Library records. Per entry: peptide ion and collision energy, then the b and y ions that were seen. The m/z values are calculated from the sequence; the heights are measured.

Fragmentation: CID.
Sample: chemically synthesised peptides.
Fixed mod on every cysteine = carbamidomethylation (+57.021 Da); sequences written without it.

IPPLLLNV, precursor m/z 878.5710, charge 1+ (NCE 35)
<peaks>
308.197 = 12 = b3
345.213 = 1 = y3
421.281 = 38 = b4
458.297 = 2 = y4
534.365 = 91 = b5
571.381 = 1 = y5
647.449 = 100 = b6
668.434 = 29 = y6
761.492 = 54 = b7
765.487 = 54 = y7
</peaks>

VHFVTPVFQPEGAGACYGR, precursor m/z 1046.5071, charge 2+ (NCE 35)
<peaks>
384.203 = 18 = b3
395.204 = 1 = y3
483.271 = 8 = b4
519.227 = 1 = y10²⁺
528.287 = 1 = b9²⁺
555.234 = 3 = y4
576.814 = 1 = b10²⁺
584.319 = 16 = b5
626.271 = 1 = y5
641.335 = 1 = b11²⁺
656.791 = 1 = y12²⁺
681.372 = 2 = b6
683.293 = 7 = y6
705.364 = 1 = b13²⁺
706.325 = 1 = y13²⁺
754.851 = 10 = y14²⁺
769.394 = 1 = b15²⁺
780.440 = 6 = b7
805.375 = 4 = y15²⁺
811.352 = 11 = y8
849.409 = 1 = b16²⁺
854.909 = 1 = y16²⁺
927.509 = 10 = b8
928.443 = 10 = y17²⁺
930.941 = 1 = b17²⁺
940.394 = 2 = y9
959.451 = 1 = b18²⁺
996.973 = 9 = y18²⁺
1037.447 = 60 = y10
1055.567 = 8 = b9
1152.620 = 1 = b10
1165.505 = 14 = y11
1281.663 = 5 = b11
1312.574 = 20 = y12
1338.684 = 1 = b12
1409.721 = 4 = b13
1411.642 = 2 = y13
1466.743 = 1 = b14
1508.695 = 100 = y14
1537.780 = 3 = b15
1609.743 = 33 = y15
1697.810 = 1 = b16
1708.811 = 12 = y16
1855.880 = 13 = y17
1860.874 = 1 = b17
1917.895 = 1 = b18
</peaks>

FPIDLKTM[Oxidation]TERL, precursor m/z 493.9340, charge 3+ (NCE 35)
<peaks>
245.128 = 15 = b2
288.203 = 5 = y2
333.168 = 1 = y5²⁺
358.213 = 5 = b3
383.692 = 3 = y6²⁺
408.237 = 1 = b7²⁺
417.246 = 2 = y3
447.739 = 6 = y7²⁺
473.239 = 22 = b4
504.281 = 40 = y8²⁺
518.293 = 4 = y4
532.278 = 1 = b9²⁺
561.795 = 72 = y9²⁺
586.324 = 13 = b5
596.800 = 1 = b10²⁺
618.337 = 100 = y10²⁺
665.329 = 3 = y5
666.863 = 55 = y11²⁺
714.419 = 2 = b6
766.376 = 5 = y6
815.466 = 1 = b7
894.471 = 1 = y7
962.502 = 1 = b8
1007.555 = 1 = y8
</peaks>

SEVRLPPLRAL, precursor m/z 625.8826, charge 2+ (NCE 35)
<peaks>
203.139 = 1 = y2
217.082 = 2 = b2
285.192 = 4 = y5²⁺
293.171 = 1 = b5²⁺
316.150 = 1 = b3
333.719 = 1 = y6²⁺
341.698 = 1 = b6²⁺
359.240 = 2 = y3
390.224 = 1 = b7²⁺
390.261 = 1 = y7²⁺
468.311 = 1 = y8²⁺
472.251 = 8 = b4
472.324 = 8 = y4
517.845 = 100 = y9²⁺
524.817 = 14 = b9²⁺
560.335 = 5 = b10²⁺
569.377 = 35 = y5
582.367 = 1 = y10²⁺
585.336 = 5 = b5
666.430 = 23 = y6
682.388 = 1 = b6
779.441 = 10 = b7
779.514 = 10 = y7
892.525 = 4 = b8
935.615 = 1 = y8
1034.683 = 1 = y9
1048.626 = 1 = b9
1119.663 = 1 = b10
</peaks>

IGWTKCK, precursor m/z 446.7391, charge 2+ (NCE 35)
<peaks>
147.113 = 14 = y1
171.113 = 1 = b2
293.671 = 1 = b5²⁺
307.143 = 35 = y2
357.192 = 1 = b3
390.197 = 3 = y6²⁺
435.238 = 2 = y3
458.240 = 1 = b4
536.286 = 1 = y4
586.335 = 100 = b5
722.365 = 1 = y5
746.365 = 68 = b6
779.387 = 1 = y6
</peaks>

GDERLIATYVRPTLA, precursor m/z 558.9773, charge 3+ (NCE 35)
<peaks>
173.056 = 1 = b2
203.139 = 3 = y2
279.174 = 1 = y5²⁺
286.145 = 1 = b5²⁺
302.098 = 1 = b3
304.187 = 1 = y3
328.708 = 13 = y6²⁺
342.687 = 6 = b6²⁺
378.206 = 6 = b7²⁺
401.239 = 30 = y4
410.240 = 14 = y7²⁺
428.730 = 11 = b8²⁺
458.199 = 6 = b4
460.764 = 16 = y8²⁺
496.282 = 42 = y9²⁺
510.261 = 44 = b9²⁺
552.824 = 1 = y10²⁺
559.796 = 1 = b10²⁺
571.283 = 3 = b5
609.366 = 1 = y11²⁺
637.846 = 100 = b11²⁺
656.409 = 77 = y6
684.367 = 12 = b6
686.373 = 3 = b12²⁺
687.417 = 2 = y12²⁺
736.896 = 46 = b13²⁺
751.938 = 1 = y13²⁺
755.405 = 14 = b7
793.438 = 98 = b14²⁺
809.452 = 1 = y14²⁺
819.472 = 16 = y7
856.452 = 9 = b8
920.520 = 7 = y8
991.557 = 4 = y9
1019.516 = 4 = b9
1104.641 = 1 = y10
1118.584 = 1 = b10
</peaks>

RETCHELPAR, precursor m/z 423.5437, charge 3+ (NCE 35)
<peaks>
172.108 = 2 = y3²⁺
175.119 = 7 = y1
194.103 = 1 = b3²⁺
228.650 = 1 = y4²⁺
246.156 = 1 = y2
274.118 = 1 = b4²⁺
286.151 = 2 = b2
293.171 = 1 = y5²⁺
343.209 = 91 = y3
361.701 = 12 = y6²⁺
387.199 = 3 = b3
407.169 = 100 = b6²⁺
441.716 = 1 = y7²⁺
456.293 = 52 = y4
463.711 = 27 = b7²⁺
492.240 = 2 = y8²⁺
512.237 = 2 = b8²⁺
547.229 = 23 = b4
556.761 = 1 = y9²⁺
585.336 = 37 = y5
684.288 = 8 = b5
722.394 = 2 = y6
813.331 = 2 = b6
882.425 = 1 = y7
926.415 = 1 = b7
983.473 = 1 = y8
1112.515 = 1 = y9
</peaks>

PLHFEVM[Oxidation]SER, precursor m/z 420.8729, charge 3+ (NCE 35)
<peaks>
174.605 = 3 = b3²⁺
175.119 = 11 = y1
196.100 = 2 = y3²⁺
211.144 = 3 = b2
248.139 = 6 = b4²⁺
269.618 = 22 = y4²⁺
304.162 = 8 = y2
312.661 = 71 = b5²⁺
319.152 = 46 = y5²⁺
348.203 = 65 = b3
362.195 = 85 = b6²⁺
383.674 = 5 = y6²⁺
391.194 = 87 = y3
435.713 = 38 = b7²⁺
457.208 = 27 = y7²⁺
479.229 = 2 = b8²⁺
495.271 = 9 = b4
525.737 = 12 = y8²⁺
538.229 = 100 = y4
543.750 = 4 = b9²⁺
582.279 = 17 = y9²⁺
624.314 = 56 = b5
637.297 = 28 = y5
723.382 = 23 = b6
766.340 = 5 = y6
870.418 = 1 = b7
913.408 = 2 = y7
</peaks>

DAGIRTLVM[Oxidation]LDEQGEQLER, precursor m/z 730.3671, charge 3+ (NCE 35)
<peaks>
209.126 = 1 = y3²⁺
244.093 = 3 = b3
257.143 = 1 = b5²⁺
273.156 = 1 = y4²⁺
304.162 = 37 = y2
357.177 = 7 = b4
364.208 = 1 = b7²⁺
366.188 = 1 = y6²⁺
413.743 = 4 = b8²⁺
417.246 = 38 = y3
430.217 = 14 = y7²⁺
487.260 = 35 = b9²⁺
513.278 = 16 = b5
543.802 = 29 = b10²⁺
545.304 = 69 = y4
552.252 = 11 = y9²⁺
601.316 = 75 = b11²⁺
608.794 = 12 = y10²⁺
614.326 = 8 = b6
665.837 = 46 = b12²⁺
674.347 = 50 = y5
682.312 = 23 = y11²⁺
727.410 = 1 = b7
731.368 = 1 = y6
731.846 = 1 = y12²⁺
758.377 = 34 = b14²⁺
822.898 = 61 = b15²⁺
826.478 = 44 = b8
838.912 = 3 = y14²⁺
859.427 = 38 = y7
886.928 = 59 = b16²⁺
916.962 = 13 = y15²⁺
943.470 = 91 = b17²⁺
973.504 = 31 = y16²⁺
973.514 = 31 = b9
988.469 = 28 = y8
1002.015 = 9 = y17²⁺
1007.991 = 100 = b18²⁺
1037.533 = 1 = y18²⁺
1086.598 = 26 = b10
1103.496 = 15 = y9
1201.625 = 19 = b11
1216.580 = 6 = y10
1330.667 = 8 = b12
1363.616 = 1 = y11
1458.726 = 1 = b13
1515.747 = 1 = b14
</peaks>

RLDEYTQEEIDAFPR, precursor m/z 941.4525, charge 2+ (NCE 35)
<peaks>
270.192 = 1 = b2
272.172 = 2 = y2
385.219 = 16 = b3
419.240 = 3 = y3
424.219 = 1 = y7²⁺
488.740 = 1 = y8²⁺
490.277 = 87 = y4
514.262 = 7 = b4
518.241 = 1 = b8²⁺
552.770 = 1 = y9²⁺
582.762 = 1 = b9²⁺
603.293 = 1 = y10²⁺
605.304 = 3 = y5
639.304 = 1 = b10²⁺
677.325 = 3 = b5
684.825 = 1 = y11²⁺
696.818 = 2 = b11²⁺
718.388 = 12 = y6
749.346 = 1 = y12²⁺
778.373 = 2 = b6
847.431 = 11 = y7
854.397 = 1 = b14²⁺
863.402 = 1 = y14²⁺
906.432 = 4 = b7
976.473 = 2 = y8
1035.474 = 11 = b8
1104.532 = 2 = y9
1164.517 = 16 = b9
1205.580 = 5 = y10
1277.601 = 3 = b10
1368.643 = 13 = y11
1392.628 = 100 = b11
1463.665 = 7 = b12
1497.686 = 28 = y12
1610.733 = 11 = b13
1612.713 = 5 = y13
1707.786 = 1 = b14
1725.797 = 5 = y14
</peaks>